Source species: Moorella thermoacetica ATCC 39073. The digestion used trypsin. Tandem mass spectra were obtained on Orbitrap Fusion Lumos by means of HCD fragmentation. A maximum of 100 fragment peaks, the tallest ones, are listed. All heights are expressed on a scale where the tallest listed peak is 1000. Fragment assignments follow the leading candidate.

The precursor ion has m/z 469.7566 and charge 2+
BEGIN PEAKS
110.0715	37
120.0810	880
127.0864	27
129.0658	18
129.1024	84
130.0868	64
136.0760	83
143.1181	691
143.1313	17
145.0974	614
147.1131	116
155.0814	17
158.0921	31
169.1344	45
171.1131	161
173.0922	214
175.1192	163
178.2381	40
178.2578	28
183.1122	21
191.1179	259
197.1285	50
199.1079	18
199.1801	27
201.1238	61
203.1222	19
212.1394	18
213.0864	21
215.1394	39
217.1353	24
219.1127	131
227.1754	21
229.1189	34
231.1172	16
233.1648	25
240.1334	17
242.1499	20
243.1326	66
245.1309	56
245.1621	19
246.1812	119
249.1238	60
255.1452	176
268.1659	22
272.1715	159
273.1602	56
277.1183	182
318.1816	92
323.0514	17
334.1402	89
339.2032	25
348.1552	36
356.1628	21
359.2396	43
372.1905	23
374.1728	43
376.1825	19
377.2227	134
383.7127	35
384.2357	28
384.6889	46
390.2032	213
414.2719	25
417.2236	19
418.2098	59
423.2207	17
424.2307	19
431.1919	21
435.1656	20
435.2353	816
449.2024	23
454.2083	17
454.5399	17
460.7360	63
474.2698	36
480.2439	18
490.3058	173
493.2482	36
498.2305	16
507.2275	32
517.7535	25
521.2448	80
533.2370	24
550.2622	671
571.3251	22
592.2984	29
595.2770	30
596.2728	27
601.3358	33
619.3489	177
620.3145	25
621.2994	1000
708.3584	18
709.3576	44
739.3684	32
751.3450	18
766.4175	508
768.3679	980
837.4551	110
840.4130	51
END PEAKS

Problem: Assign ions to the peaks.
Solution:
120.0810 → Imm-F
129.1024 → y1-H2O
130.0868 → y1-NH3
145.0974 → a2
147.1131 → y1
155.0814 → b2-H2O
173.0922 → b2
246.1812 → y2
348.1552 → int AFE
356.1628 → int EIM-H2O
372.1905 → int FEI-H2O
374.1728 → int EIM
377.2227 → y3
383.7127 → y6^2
390.2032 → int FEI
431.1919 → b4-H2O
449.2024 → b4
490.3058 → y4
521.2448 → int FEIM
601.3358 → y5-H2O
619.3489 → y5
766.4175 → y6
837.4551 → y7

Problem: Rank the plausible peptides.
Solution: TAFEIMVK (0.99)
Likely co-fragmented peptide: GLFADYPR (2+, m/z 469.74): b2 171.1131, y1 175.1192, y2 272.1715, b3 318.1816, y3 435.2353, y4 550.2622, y5 621.2994, y6 768.3679